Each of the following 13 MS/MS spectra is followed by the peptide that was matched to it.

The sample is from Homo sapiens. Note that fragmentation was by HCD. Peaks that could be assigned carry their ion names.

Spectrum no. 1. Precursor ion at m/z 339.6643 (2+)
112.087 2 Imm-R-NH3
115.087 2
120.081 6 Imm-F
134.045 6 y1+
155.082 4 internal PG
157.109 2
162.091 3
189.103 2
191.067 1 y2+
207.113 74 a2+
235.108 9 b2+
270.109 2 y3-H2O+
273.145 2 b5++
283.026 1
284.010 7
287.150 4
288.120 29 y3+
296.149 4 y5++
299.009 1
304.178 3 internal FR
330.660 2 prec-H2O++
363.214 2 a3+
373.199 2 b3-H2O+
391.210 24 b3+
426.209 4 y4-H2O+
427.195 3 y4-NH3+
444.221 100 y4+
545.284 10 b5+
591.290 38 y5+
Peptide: SFRPGD
P(correct): 98%
Runners-up: n/a
Chemical formula: C29H43N9O10; Mass error: +1.1 ppm; Source protein: Exosome complex component CSL4 (EXOSC1, Q9Y3B2)

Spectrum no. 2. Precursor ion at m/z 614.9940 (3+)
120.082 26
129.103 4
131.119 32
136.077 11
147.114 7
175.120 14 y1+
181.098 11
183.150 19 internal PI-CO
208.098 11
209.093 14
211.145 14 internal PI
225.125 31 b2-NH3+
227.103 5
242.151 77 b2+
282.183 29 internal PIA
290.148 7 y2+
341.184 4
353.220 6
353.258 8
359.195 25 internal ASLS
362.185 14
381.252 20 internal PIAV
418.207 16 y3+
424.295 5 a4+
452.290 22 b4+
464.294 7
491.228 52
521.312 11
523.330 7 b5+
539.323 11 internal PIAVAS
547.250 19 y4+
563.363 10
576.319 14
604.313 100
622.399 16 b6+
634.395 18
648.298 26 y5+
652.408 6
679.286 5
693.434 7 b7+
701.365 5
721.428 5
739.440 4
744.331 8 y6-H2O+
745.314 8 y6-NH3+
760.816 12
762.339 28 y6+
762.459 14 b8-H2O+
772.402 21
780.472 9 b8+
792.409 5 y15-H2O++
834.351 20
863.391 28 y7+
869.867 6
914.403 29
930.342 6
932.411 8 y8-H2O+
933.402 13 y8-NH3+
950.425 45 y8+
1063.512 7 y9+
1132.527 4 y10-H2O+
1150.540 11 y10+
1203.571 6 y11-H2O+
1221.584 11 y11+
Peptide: LQPIAVASLSTNTEQDR
P(correct): 99%
Runners-up: n/a
Chemical formula: C77H131N23O29; Mass error: +6.4 ppm; Source protein: Protein FAM117B (FAM117B, Q6P1L5)

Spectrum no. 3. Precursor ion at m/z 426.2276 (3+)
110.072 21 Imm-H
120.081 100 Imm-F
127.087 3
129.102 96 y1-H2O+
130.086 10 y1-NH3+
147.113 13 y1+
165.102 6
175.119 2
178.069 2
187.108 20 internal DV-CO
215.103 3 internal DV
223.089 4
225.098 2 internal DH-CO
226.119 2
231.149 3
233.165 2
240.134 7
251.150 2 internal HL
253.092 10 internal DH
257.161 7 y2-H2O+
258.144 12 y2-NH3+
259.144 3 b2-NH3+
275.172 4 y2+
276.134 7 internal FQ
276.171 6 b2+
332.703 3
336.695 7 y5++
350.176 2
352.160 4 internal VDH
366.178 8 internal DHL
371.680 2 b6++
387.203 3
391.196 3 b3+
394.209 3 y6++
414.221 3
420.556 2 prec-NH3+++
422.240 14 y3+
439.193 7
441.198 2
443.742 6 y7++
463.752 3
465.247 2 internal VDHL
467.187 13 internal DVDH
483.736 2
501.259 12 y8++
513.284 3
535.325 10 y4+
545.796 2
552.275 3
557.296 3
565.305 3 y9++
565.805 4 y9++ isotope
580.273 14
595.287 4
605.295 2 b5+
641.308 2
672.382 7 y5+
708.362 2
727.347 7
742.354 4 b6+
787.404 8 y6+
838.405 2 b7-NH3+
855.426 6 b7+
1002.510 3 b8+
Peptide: FKDVDHLFQK
P(correct): 99%
Runners-up: n/a
Chemical formula: C60H89N15O16; Mass error: -0.2 ppm

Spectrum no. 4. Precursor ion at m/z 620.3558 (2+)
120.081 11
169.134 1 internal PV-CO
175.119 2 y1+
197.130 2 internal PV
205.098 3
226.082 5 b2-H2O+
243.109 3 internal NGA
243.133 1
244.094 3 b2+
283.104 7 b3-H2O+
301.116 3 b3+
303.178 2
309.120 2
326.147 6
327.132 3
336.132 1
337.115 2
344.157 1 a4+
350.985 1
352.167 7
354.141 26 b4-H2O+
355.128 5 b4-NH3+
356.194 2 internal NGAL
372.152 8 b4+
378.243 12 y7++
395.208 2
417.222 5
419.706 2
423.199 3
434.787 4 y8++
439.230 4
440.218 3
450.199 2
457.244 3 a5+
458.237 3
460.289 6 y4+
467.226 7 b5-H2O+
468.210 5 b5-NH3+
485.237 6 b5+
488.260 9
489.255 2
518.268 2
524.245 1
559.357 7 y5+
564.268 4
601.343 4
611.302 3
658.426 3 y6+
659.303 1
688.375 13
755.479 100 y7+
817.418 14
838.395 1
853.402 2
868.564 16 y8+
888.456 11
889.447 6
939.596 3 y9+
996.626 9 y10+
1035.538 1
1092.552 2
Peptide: ENGALPVVSVVR
P(correct): 99%
Runners-up: n/a
Chemical formula: C54H94N16O17; Mass error: -1.0 ppm; Source protein: Exosome complex component CSL4 (EXOSC1, Q9Y3B2)

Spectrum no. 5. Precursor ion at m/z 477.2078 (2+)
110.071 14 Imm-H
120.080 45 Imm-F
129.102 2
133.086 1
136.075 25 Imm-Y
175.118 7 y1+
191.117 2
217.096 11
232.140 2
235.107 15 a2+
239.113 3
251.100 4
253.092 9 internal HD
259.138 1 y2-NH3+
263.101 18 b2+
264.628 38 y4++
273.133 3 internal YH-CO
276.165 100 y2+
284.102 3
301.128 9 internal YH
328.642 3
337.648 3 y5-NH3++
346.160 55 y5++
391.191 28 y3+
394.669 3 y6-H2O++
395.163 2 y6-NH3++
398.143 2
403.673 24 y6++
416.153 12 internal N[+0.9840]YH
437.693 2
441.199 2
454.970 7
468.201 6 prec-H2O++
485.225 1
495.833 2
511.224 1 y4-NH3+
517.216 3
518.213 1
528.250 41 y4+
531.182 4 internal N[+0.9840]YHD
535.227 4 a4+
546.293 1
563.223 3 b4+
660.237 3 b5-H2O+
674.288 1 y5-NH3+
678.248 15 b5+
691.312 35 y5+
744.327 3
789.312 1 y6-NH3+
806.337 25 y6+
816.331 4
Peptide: FN[+0.9840]YHDTR
P(correct): 99%
Runners-up: n/a
Chemical formula: C42H56N12O14; Mass error: -3.0 ppm; Source protein: Septin-11 (SEPTIN11, Q9NVA2)

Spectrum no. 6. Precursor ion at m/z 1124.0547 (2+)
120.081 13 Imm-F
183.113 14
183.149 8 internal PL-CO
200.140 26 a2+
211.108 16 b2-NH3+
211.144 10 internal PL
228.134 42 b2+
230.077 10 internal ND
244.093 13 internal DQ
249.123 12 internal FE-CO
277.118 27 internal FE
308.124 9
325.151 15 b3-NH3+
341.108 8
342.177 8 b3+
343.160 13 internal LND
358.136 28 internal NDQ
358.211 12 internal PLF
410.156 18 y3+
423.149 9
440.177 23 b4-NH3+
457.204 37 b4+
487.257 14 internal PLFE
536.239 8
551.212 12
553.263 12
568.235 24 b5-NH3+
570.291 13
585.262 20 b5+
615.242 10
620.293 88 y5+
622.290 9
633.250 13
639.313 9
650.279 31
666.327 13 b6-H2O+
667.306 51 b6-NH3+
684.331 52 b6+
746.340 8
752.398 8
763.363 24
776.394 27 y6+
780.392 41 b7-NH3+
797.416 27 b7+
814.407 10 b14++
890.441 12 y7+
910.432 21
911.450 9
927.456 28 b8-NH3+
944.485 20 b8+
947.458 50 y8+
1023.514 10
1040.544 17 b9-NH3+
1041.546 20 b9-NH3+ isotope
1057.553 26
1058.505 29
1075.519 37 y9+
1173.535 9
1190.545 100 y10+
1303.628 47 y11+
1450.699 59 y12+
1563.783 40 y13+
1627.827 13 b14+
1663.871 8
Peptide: NLNDQVLFIDQGNRPLFED
P(correct): 99%
Runners-up: n/a
Chemical formula: C99H151N27O33; Mass error: -0.9 ppm; Source protein: Interleukin-18 (IL18, Q14116)

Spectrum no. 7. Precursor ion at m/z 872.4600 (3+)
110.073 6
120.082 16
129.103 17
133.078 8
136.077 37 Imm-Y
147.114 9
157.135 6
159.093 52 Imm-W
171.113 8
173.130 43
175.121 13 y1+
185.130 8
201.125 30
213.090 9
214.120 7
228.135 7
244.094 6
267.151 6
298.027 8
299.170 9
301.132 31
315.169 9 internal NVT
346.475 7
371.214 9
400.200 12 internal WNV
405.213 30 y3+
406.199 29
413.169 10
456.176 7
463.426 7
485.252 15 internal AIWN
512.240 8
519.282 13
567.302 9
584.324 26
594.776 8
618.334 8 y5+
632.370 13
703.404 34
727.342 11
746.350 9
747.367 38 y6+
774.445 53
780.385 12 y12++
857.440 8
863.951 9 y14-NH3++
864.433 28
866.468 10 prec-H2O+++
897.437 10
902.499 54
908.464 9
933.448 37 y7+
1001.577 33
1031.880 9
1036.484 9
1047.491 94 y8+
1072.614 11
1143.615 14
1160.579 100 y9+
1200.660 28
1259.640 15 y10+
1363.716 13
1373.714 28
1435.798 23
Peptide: VRPDYLKAIWNVINWENVTER
P(correct): 90%
Runners-up: n/a
Chemical formula: C120H183N33O33; Mass error: -2.8 ppm; Source protein: Superoxide dismutase [Mn], mitochondrial (SOD2, P04179)

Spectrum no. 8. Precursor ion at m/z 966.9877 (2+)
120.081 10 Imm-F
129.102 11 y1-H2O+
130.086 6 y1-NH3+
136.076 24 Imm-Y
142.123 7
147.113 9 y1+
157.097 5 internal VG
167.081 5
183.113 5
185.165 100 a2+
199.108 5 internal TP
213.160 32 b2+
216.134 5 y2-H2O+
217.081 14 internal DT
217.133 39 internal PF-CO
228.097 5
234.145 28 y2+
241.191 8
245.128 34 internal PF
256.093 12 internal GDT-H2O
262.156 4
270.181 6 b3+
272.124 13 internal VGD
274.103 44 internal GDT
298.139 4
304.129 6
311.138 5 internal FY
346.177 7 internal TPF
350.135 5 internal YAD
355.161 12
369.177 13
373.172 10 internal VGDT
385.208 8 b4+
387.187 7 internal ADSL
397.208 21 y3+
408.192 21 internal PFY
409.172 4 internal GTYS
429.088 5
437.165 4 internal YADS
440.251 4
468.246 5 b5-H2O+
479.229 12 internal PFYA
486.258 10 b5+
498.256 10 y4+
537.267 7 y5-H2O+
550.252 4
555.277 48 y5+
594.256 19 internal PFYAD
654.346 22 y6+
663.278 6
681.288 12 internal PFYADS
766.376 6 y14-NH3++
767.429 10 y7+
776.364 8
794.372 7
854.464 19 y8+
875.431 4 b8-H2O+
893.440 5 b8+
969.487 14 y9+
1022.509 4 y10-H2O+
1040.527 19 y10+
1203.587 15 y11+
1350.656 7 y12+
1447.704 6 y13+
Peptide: LVGDTPFYADSLVGTYSK
P(correct): 99%
Runners-up: n/a
Chemical formula: C89H133N19O29; Mass error: +4.8 ppm

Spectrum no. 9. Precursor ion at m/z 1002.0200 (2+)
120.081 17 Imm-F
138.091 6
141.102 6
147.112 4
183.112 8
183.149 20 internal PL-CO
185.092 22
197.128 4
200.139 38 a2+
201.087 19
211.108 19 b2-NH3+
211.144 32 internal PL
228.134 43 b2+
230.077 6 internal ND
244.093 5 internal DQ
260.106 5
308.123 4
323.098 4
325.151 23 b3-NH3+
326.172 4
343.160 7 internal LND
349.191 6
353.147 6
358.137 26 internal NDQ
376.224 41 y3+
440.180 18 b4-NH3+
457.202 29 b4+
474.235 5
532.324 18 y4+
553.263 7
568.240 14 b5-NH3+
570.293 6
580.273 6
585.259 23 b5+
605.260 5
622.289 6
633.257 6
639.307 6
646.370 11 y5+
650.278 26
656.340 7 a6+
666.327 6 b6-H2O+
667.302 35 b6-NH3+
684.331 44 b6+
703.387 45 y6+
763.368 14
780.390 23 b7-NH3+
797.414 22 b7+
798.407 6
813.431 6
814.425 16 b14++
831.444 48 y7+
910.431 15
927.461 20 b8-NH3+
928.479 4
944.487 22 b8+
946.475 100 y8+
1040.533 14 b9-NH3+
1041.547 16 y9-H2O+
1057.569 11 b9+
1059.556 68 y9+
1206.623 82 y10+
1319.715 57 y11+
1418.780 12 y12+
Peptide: NLNDQVLFIDQGNRPLF
P(correct): 99%
Runners-up: n/a
Chemical formula: C90H139N25O27; Mass error: -0.9 ppm; Source protein: Interleukin-18 (IL18, Q14116)

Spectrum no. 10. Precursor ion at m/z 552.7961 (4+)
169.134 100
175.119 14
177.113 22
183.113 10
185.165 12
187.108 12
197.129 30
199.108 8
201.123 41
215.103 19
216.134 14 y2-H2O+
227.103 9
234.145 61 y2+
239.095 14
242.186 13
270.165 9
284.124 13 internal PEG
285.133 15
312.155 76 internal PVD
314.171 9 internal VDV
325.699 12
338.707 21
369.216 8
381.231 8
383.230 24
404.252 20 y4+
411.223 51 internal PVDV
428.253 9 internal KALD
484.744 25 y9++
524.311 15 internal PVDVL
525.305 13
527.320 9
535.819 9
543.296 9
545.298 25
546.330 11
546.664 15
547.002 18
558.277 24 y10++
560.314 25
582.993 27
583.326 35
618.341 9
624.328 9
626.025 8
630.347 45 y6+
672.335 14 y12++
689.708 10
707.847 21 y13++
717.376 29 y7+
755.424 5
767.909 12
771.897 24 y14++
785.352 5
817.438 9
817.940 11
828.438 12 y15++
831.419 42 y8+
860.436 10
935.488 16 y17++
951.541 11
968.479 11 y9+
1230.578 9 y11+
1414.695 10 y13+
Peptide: AAPVDVLKALDFHNSPEGISK
P(correct): 99%
Runners-up: n/a
Chemical formula: C99H158N26O31; Mass error: -1.5 ppm; Source protein: Collagen alpha-1(XI) chain (COL11A1, P12107)

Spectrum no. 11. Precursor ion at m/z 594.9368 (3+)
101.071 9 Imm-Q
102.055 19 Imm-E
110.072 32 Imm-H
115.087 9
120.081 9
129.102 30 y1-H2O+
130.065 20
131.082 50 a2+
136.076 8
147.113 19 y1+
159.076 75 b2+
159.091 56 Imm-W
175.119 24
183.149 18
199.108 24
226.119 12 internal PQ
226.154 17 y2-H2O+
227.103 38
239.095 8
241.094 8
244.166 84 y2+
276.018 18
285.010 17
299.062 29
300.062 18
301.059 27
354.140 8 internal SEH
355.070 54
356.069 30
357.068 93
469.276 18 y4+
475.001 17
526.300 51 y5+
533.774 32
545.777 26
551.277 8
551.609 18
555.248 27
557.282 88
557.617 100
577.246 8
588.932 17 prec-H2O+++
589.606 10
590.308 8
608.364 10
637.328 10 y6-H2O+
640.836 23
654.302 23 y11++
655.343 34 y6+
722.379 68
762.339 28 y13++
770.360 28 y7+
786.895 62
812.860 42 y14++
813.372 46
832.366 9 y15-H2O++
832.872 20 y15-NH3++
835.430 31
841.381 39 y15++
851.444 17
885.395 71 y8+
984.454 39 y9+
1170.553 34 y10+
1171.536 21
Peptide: TGTSEHWVDDEGPQPK
P(correct): 99%
Runners-up: n/a
Chemical formula: C76H111N21O29; Mass error: +1.6 ppm; Source protein: Neurogenic locus notch homolog protein 2 (NOTCH2, Q04721)

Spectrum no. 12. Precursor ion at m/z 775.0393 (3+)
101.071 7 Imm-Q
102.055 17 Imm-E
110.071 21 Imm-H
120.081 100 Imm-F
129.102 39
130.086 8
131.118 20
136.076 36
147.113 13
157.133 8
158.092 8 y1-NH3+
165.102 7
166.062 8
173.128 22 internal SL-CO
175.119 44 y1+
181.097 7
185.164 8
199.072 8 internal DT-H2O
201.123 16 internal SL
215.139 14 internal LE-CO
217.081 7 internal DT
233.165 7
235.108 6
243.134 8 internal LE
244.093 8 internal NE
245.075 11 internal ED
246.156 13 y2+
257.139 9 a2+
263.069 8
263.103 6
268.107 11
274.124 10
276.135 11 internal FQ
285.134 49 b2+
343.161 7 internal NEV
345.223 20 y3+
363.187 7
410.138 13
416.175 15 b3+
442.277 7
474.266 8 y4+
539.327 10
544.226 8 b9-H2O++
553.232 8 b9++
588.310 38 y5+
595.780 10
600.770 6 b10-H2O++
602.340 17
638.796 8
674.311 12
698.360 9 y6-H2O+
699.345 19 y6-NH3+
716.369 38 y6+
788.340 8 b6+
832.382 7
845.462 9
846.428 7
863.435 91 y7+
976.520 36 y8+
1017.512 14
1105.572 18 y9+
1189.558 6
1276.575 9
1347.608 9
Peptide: FHMKEDTESLEIFQNEVAR
P(correct): 99%
Runners-up: n/a
Chemical formula: C101H155N27O34S; Mass error: +0.4 ppm; Source protein: Endoplasmic reticulum resident protein 44 (ERP44, Q9BS26)

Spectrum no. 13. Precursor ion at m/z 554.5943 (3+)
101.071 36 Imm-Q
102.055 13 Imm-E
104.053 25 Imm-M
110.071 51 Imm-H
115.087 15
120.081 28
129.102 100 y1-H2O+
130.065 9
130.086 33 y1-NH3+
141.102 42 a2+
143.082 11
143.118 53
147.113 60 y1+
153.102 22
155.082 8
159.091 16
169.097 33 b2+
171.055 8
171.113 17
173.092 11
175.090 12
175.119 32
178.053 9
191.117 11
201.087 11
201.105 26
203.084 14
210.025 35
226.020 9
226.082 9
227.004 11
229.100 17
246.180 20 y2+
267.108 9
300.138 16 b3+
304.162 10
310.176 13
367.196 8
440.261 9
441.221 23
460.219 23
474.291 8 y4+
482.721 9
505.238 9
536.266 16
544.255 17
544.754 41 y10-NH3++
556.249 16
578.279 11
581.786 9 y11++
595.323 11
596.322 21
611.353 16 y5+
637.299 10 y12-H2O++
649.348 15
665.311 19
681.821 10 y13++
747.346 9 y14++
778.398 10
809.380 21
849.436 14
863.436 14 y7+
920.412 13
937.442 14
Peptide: APMAEGGGQN[+0.9840]HHEVVK
P(correct): 95%
Runners-up: n/a
Chemical formula: C69H108N22O24S; Mass error: -1.0 ppm; Source protein: Vascular endothelial growth factor A, long form (VEGFA, P15692)